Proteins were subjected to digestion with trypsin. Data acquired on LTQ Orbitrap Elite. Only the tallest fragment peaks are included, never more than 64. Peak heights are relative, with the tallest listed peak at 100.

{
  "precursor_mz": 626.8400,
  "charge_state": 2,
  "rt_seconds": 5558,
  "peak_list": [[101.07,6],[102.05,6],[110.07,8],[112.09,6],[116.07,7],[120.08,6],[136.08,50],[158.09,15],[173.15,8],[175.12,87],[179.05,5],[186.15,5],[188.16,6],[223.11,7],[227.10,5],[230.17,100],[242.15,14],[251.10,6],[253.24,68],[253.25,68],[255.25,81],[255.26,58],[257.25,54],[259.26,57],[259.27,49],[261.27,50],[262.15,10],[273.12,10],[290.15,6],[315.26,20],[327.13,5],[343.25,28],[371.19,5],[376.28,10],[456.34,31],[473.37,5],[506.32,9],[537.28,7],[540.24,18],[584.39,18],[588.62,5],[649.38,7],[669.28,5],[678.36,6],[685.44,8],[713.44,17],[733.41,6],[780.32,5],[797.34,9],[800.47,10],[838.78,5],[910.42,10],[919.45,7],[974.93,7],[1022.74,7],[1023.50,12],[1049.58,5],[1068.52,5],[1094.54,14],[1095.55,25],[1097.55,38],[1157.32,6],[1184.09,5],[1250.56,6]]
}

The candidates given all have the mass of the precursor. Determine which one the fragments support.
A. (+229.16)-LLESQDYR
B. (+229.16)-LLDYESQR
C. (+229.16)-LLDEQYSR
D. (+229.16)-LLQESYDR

(D)
Matched b and y ion counts: 6 for A, 5 for B, 6 for C and 11 for D.

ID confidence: high, 99%
Fragment ions:
mz,ion
230.17,intact tag
175.12,y1
136.08,immonium Y
456.34,b2
343.25,b1
315.26,a1
540.24,y4
584.39,b3
713.44,b4
158.09,y1-NH3
273.12,y2-NH3
910.42,y7
800.47,b5
797.34,y6
685.44,a4
101.07,immonium Q
112.09,immonium R-NH3
290.15,y2
102.05,immonium E
371.19,int(LQE)
780.32,y6-NH3
669.28,y5